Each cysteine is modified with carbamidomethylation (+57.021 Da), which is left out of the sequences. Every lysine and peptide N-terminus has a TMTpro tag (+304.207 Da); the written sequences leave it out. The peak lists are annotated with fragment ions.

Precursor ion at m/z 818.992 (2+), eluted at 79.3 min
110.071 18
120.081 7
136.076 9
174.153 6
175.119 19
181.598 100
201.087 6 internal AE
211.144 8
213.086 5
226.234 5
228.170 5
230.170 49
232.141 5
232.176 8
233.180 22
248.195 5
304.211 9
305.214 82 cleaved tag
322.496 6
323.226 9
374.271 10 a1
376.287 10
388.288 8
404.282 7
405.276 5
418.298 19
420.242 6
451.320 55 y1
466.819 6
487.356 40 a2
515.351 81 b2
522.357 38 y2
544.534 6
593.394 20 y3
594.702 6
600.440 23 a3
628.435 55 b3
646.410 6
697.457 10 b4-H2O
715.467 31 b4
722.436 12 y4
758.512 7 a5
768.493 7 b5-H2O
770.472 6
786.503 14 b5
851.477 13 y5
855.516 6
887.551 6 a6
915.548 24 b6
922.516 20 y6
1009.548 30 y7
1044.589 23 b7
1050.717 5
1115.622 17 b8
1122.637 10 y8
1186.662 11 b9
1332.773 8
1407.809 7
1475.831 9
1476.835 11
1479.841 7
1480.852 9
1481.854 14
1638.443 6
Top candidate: PLLSAEEAAK
Est. probability: 99%
PTMs: only the fixed ones
Chemical formula: C61[13C]14H127N13[15N]4O22
Intensity explained: 58%
Cleavages seen: 8 of 9
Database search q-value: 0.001
Protein's organism: Mus musculus
Precursor neutral mass: 1635.969 Da

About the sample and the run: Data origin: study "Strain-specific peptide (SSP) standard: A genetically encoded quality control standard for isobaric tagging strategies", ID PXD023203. This one is from Mus musculus. Conditions of this sample: material: liver; mixed channels: liver from 8 mouse strains (129S1/SvImJ, A/J, C57BL/6J, CAST/EiJ, NOD/ShiLtJ, NZO/HlLtJ, PWK/PhJ, WSB/EiJ). The enzyme used for digestion was trypsin. Run on Orbitrap Eclipse, fragmented with HCD.